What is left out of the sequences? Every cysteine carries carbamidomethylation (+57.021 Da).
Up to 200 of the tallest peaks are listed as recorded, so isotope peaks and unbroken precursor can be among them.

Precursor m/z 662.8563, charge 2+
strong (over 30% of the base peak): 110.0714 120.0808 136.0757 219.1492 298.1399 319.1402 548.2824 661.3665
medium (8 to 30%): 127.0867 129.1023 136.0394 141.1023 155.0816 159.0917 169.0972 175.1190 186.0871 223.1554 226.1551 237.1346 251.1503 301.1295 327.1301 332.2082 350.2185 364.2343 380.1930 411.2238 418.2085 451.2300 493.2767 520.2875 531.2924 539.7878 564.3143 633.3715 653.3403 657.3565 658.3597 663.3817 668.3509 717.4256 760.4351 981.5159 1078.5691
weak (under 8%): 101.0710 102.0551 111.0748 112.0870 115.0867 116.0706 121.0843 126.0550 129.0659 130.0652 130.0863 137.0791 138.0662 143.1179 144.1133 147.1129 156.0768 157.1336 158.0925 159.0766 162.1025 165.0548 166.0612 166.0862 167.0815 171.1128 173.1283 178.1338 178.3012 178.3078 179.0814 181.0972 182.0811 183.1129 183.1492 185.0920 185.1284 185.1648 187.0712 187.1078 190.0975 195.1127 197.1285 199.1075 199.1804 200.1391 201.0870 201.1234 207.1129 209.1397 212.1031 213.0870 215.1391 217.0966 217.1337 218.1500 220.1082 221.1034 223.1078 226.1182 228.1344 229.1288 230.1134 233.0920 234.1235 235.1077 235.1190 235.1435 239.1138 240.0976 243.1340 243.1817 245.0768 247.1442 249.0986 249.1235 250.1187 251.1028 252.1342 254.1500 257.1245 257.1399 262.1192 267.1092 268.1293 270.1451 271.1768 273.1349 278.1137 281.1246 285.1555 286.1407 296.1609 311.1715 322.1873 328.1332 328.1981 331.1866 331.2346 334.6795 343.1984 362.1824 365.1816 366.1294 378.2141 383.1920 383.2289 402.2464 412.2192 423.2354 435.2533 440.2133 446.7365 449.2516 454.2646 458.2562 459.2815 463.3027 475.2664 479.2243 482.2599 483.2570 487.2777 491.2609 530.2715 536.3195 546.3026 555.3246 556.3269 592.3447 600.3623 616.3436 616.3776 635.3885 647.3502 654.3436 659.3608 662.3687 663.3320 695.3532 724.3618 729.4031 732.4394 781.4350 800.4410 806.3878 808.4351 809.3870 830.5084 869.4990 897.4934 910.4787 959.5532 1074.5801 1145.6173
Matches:
#1 VFPAELHLVHY: 99%
Matched intensity: 45%
Bonds covered: 9 of 10
Source protein: Carbonic anhydrase (O3P69_006338, A0AAW0U2T6)
Location: 46-56
Protein's organism: Scylla paramamosain
Observed mass: 1323.698 Da
Specificity: one end was not made by the enzyme
Labelled peaks:
y1: 182.0811
y2: 319.1402
y3: 418.2085
y4: 531.2924
y5: 668.3509
y5++: 334.6795
y6: 781.4350
y7: 910.4787
y8: 981.5159
y8++: 491.2609
y9: 1078.5691
y9++: 539.7878
b2: 247.1442
b6: 657.3565
y2-H2O: 301.1295
y7-H2O++: 446.7365
y8-H2O++: 482.2599
a2: 219.1492
internal-PAE: 298.1399
internal-HLV: 350.2185
internal-ELH-H2O: 362.1824
internal-LHL: 364.2343
internal-ELH: 380.1930
internal-PAEL: 411.2238
internal-AELH: 451.2300
internal-LHLV: 463.3027
internal-HLVH: 487.2777
internal-ELHL: 493.2767
internal-PAELH: 548.2824
internal-PAELHL: 661.3665
E immonium: 102.0551
H immonium: 110.0714
F immonium: 120.0808
Y immonium: 136.0757
H immonium 13C: 111.0748
F immonium 13C: 121.0843
Y immonium 13C: 137.0791
b6 13C: 658.3597
b6 13C2: 659.3608
internal-PAELHL 13C: 662.3687

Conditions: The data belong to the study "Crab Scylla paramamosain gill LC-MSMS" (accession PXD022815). Species of origin: Scylla paramamosain. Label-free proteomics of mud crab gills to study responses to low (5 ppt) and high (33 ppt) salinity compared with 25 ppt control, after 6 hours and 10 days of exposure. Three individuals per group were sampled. Digestion enzyme: trypsin. Fragmentation was carried out by HCD, with Orbitrap Fusion Lumos as the instrument.